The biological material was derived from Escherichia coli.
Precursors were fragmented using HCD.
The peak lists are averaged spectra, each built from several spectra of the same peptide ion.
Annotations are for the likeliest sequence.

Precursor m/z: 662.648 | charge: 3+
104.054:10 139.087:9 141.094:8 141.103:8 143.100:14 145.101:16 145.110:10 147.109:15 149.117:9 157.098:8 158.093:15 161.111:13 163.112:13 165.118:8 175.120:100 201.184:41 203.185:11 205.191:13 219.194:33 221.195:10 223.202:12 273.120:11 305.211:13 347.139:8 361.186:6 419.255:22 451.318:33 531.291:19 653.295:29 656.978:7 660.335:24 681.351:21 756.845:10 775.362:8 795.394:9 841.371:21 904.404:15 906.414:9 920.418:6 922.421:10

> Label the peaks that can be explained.
175.12: y1 +R; 361.19: y3 +AD; 531.29: y5 +GL; 660.34: y6 +E; 775.36: y7 +D; 904.40: y8 +E; 653.30: y11++ +NMR; 419.26: b1 +[iTRAQ8plex]-N; 681.35: b3 +FD; 795.39: b4 +N; 756.85: b10++; 906.41: b13++ +LAD; 158.09: y1-NH3; 273.12: y2-NH3; 656.98: p-NH3+++; 104.05: M immonium; 305.21: whole tag

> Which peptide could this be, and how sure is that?
[iTRAQ8plex]-NFDNMREDEGLADR
Reliability: 0.99

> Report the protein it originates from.
Alkyl hydroperoxide reductase C (ahpC, P0AE08), residues 107 to 120.